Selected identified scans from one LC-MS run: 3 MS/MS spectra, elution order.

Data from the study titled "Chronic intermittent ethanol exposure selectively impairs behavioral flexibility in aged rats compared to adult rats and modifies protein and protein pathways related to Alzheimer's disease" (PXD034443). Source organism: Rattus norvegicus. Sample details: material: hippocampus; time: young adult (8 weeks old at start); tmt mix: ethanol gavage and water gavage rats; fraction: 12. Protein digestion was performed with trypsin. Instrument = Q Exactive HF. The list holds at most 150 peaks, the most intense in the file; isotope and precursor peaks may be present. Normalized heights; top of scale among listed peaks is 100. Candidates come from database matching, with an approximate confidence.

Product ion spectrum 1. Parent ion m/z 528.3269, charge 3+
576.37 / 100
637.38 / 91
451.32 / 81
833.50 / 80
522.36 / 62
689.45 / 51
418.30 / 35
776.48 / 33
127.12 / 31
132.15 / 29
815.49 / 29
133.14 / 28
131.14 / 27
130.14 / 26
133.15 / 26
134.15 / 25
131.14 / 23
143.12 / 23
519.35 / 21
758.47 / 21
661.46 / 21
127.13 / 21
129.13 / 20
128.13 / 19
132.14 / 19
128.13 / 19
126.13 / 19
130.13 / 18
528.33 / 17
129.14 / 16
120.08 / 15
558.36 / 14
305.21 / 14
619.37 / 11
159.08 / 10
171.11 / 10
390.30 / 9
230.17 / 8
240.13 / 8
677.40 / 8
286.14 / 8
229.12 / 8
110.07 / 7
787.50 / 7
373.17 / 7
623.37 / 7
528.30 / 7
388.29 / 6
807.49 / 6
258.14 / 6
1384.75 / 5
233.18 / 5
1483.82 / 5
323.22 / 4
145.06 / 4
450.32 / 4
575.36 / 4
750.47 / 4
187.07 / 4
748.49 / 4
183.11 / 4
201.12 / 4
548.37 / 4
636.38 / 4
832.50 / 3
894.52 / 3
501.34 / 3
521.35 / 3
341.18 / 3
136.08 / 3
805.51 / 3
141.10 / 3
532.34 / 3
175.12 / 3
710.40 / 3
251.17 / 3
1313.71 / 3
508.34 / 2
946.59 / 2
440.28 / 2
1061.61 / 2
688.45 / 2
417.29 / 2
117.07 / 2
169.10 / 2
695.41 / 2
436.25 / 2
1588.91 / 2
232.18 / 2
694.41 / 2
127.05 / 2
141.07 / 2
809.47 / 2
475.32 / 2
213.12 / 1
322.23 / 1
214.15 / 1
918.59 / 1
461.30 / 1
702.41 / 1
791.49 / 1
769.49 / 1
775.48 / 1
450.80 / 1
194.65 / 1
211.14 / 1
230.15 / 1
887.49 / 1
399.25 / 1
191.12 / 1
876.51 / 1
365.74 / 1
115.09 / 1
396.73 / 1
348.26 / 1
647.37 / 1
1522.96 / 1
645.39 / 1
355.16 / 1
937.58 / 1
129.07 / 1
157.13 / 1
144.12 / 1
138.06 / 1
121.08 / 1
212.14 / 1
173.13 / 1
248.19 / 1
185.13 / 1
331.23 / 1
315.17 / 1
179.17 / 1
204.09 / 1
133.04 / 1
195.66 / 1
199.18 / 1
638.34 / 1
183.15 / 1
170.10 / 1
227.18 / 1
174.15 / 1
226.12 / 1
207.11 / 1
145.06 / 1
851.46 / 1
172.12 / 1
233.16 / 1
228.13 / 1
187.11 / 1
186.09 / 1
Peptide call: [TMTpro]-TGLLSVAEGK[TMTpro]
Est. probability: 85%
Other contenders: [TMTpro]-TLGLSVAEGK[TMTpro] (10%)
The order of two neighbouring residues is in doubt.
Explained intensity: 65%; Cleavages seen: 6 of 9
Explained peaks, assuming the first:
m/z 451.32: y_1
m/z 508.34: y_2
m/z 637.38: y_3
m/z 807.49: y_5
m/z 894.52: y_6
m/z 576.37: b_3
m/z 689.45: b_4
m/z 776.48: b_5
m/z 946.59: b_7
m/z 619.37: y_3-H2O
m/z 876.51: y_6-H2O
m/z 558.36: b_3-H2O
m/z 758.47: b_5-H2O
m/z 548.37: a_3
m/z 661.46: a_4
m/z 748.49: a_5
m/z 918.59: a_7
m/z 143.12: GL-CO internal
m/z 159.08: EG-CO internal
m/z 169.10: SV-H2O internal
m/z 171.11: GL internal
m/z 173.13: LS-CO internal
m/z 183.11: LS-H2O internal
m/z 187.07: EG internal
m/z 187.11: SV internal
m/z 199.18: LL-CO internal
m/z 201.12: LS internal
m/z 227.18: LL internal
m/z 240.13: SVA-H2O internal
m/z 258.14: SVA internal
m/z 305.21: cleaved tag
m/z 126.13: reporter ion
m/z 127.12: reporter ion
m/z 127.13: reporter ion
m/z 128.13: reporter ion
m/z 128.13: reporter ion
m/z 129.13: reporter ion
m/z 129.14: reporter ion
m/z 130.13: reporter ion
m/z 130.14: reporter ion
m/z 131.14: reporter ion
m/z 131.14: reporter ion
m/z 132.14: reporter ion
m/z 132.15: reporter ion
m/z 133.14: reporter ion
m/z 133.15: reporter ion
m/z 134.15: reporter ion
m/z 144.12: GL-CO internal isotope
m/z 172.12: GL internal isotope

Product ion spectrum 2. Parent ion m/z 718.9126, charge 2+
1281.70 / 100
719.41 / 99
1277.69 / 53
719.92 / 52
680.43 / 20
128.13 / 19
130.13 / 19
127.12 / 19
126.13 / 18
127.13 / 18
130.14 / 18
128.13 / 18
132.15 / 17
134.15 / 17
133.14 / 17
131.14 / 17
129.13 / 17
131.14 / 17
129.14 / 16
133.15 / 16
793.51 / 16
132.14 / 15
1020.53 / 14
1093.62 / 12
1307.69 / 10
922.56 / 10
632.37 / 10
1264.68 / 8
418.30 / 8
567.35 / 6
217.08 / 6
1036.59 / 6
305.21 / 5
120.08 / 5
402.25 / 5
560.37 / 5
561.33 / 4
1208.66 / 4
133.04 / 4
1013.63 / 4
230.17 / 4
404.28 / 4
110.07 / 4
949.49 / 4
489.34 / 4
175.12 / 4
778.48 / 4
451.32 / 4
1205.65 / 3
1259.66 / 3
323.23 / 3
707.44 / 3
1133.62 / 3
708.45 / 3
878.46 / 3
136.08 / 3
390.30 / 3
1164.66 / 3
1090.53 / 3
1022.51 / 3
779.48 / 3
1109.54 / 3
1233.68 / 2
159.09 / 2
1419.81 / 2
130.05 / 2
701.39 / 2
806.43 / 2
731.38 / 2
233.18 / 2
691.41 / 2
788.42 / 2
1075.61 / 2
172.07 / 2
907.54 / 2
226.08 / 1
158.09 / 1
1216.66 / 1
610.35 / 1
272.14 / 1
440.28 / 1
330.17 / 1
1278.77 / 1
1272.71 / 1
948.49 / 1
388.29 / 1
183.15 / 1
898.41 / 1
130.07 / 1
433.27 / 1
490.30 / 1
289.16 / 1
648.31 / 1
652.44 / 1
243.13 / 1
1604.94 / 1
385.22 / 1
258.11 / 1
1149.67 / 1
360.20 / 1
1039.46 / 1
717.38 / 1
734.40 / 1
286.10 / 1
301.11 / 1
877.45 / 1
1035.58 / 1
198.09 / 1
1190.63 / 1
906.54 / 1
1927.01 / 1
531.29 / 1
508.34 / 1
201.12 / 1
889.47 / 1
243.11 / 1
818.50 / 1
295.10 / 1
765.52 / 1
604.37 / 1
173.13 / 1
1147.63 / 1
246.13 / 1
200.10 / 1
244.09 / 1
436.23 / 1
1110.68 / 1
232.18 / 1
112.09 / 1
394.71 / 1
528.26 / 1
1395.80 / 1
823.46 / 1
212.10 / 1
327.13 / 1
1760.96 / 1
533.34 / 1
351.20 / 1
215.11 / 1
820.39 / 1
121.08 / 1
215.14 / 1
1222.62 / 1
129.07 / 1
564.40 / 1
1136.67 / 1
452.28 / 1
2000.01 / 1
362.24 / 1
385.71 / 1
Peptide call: [TMTpro]-LAAFAQELGGR
Est. probability: 90%
Explained intensity: 37%; Cleavages seen: 9 of 10
Explained peaks:
m/z 175.12: y_1
m/z 289.16: y_3
m/z 402.25: y_4
m/z 531.29: y_5
m/z 877.45: y_8
m/z 948.49: y_9
m/z 418.30: b_1
m/z 489.34: b_2
m/z 560.37: b_3
m/z 707.44: b_4
m/z 778.48: b_5
m/z 906.54: b_6
m/z 1035.58: b_7
m/z 158.09: y_1-NH3
m/z 215.11: y_2-NH3
m/z 272.14: y_3-NH3
m/z 385.22: y_4-NH3
m/z 390.30: a_1
m/z 112.09: immonium R-NH3
m/z 120.08: immonium F
m/z 305.21: cleaved tag
m/z 126.13: reporter ion
m/z 127.12: reporter ion
m/z 127.13: reporter ion
m/z 128.13: reporter ion
m/z 128.13: reporter ion
m/z 129.13: reporter ion
m/z 129.14: reporter ion
m/z 130.13: reporter ion
m/z 130.14: reporter ion
m/z 131.14: reporter ion
m/z 131.14: reporter ion
m/z 132.14: reporter ion
m/z 132.15: reporter ion
m/z 133.14: reporter ion
m/z 133.15: reporter ion
m/z 134.15: reporter ion
m/z 121.08: immonium F isotope
m/z 779.48: b_5 isotope

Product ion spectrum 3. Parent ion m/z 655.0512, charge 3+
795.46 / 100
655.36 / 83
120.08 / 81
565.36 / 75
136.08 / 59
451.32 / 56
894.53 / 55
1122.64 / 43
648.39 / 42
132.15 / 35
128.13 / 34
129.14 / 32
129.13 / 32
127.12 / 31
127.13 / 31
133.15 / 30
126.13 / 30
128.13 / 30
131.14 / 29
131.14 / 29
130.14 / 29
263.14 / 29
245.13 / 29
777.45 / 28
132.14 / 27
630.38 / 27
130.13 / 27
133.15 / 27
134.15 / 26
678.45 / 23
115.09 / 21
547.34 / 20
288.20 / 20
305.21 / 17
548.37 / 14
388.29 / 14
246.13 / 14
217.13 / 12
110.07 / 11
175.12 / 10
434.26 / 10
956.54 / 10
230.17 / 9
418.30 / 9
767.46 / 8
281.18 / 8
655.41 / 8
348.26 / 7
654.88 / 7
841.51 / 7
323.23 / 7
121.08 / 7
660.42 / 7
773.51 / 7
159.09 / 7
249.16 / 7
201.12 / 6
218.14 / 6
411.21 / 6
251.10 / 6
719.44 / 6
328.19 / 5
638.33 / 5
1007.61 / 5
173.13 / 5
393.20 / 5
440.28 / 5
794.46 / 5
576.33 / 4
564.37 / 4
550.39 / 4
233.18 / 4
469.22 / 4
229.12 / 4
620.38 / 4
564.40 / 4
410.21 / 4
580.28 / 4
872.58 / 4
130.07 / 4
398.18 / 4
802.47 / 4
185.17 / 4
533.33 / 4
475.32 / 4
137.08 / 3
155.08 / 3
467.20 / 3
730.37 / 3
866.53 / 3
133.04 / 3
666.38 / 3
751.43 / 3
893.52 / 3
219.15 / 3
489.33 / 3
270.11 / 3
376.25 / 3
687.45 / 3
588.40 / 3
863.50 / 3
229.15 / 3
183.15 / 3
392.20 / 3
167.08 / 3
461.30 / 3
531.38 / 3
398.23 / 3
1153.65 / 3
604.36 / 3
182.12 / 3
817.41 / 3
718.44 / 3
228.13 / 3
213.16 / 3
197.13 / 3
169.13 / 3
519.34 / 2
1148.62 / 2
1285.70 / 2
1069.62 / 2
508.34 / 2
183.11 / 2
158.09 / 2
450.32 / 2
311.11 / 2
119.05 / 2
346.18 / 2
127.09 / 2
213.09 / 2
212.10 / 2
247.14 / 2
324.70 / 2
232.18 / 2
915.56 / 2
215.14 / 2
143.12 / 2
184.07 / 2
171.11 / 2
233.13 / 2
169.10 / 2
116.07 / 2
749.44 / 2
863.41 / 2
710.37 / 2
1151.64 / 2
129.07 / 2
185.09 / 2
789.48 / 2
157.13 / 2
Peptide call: [TMTpro]-ELTFVLDYINK[TMTpro]
Est. probability: 99%
Explained intensity: 68%; Cleavages seen: 10 of 10
Explained peaks:
m/z 451.32: y_1
m/z 565.36: y_2
m/z 678.45: y_3
m/z 841.51: y_4
m/z 956.54: y_5
m/z 1069.62: y_6
m/z 434.26: b_1
m/z 547.34: b_2
m/z 648.39: b_3
m/z 795.46: b_4
m/z 894.53: b_5
m/z 1007.61: b_6
m/z 1122.64: b_7
m/z 1285.70: b_8
m/z 576.33: y_7-NH3^2
m/z 630.38: b_3-H2O
m/z 777.45: b_4-H2O
m/z 519.34: a_2
m/z 767.46: a_4
m/z 866.53: a_5
m/z 185.17: VL-CO internal
m/z 197.13: LT-H2O internal
m/z 201.12: LD-CO internal
m/z 213.16: VL internal
m/z 215.14: LT internal
m/z 219.15: FV-CO internal
m/z 228.13: IN internal
m/z 229.12: LD internal
m/z 247.14: FV internal
m/z 328.19: VLD internal
m/z 120.08: immonium F
m/z 136.08: immonium Y
m/z 305.21: cleaved tag
m/z 126.13: reporter ion
m/z 127.12: reporter ion
m/z 127.13: reporter ion
m/z 128.13: reporter ion
m/z 128.13: reporter ion
m/z 129.13: reporter ion
m/z 129.14: reporter ion
m/z 130.13: reporter ion
m/z 130.14: reporter ion
m/z 131.14: reporter ion
m/z 131.14: reporter ion
m/z 132.14: reporter ion
m/z 132.15: reporter ion
m/z 133.15: reporter ion
m/z 133.15: reporter ion
m/z 134.15: reporter ion
m/z 121.08: immonium F isotope
m/z 137.08: immonium Y isotope